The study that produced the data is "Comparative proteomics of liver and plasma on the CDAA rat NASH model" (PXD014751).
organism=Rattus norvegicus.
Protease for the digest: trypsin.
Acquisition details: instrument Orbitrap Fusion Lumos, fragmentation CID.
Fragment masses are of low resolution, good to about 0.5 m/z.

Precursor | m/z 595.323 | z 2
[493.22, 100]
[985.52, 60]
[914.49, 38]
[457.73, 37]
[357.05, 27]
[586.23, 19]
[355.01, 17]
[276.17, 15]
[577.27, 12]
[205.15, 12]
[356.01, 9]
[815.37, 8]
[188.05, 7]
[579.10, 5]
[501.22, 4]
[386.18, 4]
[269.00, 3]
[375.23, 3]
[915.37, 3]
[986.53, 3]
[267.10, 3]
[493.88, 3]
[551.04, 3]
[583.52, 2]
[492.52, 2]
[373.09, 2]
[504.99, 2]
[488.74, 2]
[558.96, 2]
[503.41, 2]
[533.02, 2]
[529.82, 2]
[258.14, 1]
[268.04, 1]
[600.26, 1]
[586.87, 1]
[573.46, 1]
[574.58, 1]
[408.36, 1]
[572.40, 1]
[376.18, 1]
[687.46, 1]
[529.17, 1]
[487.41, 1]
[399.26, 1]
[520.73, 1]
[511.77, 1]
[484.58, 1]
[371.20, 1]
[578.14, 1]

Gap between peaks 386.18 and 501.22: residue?
The separation is 115.04, consistent with aspartate (D) at residue mass 115.03.

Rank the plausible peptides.
[TMT6plex]-GVDVSQVAW
Confidence: 99%

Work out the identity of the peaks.
- y1-NH3, 188.05
- y1, 205.15
- y2, 276.17
- y3-H2O, 357.05
- y3, 375.23
- b2, 386.18
- b3, 501.22
- prec-H2O^2, 586.23
- b6, 815.37
- b7, 914.49
- b7+i, 915.37
- b8, 985.52
- b8+i, 986.53

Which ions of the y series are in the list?
y1, y2 and y3.

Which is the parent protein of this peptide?
Ketohexokinase (Khk, Q02974), residues 80 to 88.

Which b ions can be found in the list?
b2, b3, b6, b7 and b8.

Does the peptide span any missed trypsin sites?
Missed cleavages: none.